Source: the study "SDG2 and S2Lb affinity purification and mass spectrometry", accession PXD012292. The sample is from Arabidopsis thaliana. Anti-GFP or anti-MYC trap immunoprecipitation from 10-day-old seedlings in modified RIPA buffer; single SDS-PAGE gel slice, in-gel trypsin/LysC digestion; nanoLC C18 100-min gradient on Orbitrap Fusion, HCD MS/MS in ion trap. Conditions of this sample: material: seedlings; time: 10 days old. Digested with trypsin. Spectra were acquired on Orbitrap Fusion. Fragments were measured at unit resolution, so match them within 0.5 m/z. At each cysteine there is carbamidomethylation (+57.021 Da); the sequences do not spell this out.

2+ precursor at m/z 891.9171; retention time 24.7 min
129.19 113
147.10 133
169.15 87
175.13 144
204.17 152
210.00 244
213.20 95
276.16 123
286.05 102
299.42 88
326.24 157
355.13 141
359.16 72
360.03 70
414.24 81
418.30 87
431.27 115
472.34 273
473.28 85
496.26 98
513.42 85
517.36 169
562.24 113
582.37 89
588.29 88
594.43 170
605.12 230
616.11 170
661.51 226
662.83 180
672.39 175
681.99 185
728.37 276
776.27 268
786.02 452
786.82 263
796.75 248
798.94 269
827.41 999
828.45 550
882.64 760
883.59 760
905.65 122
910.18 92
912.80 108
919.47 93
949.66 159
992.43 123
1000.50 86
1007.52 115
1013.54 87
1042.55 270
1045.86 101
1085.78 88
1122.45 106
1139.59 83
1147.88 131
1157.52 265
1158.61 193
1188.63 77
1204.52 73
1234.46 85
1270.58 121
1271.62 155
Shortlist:
1. LVDNAIDHEDNEAATR	99%
Chemical formula: C72H115N23O30; Theoretical neutral mass: 1781.8180 Da; Error: +0.9 ppm; Explained intensity: 33%; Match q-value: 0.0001; Order not shown by the fragments: L1-V2, N4-A5, N11-E12
What each peak is: y1 (175.13) | b2 (213.20) | y2 (276.16) | a4 (414.24) | y4 (418.30) | b5-NH3 (496.26) | b5 (513.42) | y6 (661.51) | y13^2 (728.37) | y7 (776.27) | y14^2 (786.02) | p-H2O^2 (882.64) | y8 (905.65) | b9 (1007.52) | y9 (1042.55) | b10 (1122.45) | y10-H2O (1139.59) | y10 (1157.52) | y10 13C (1158.61) | y11 (1270.58)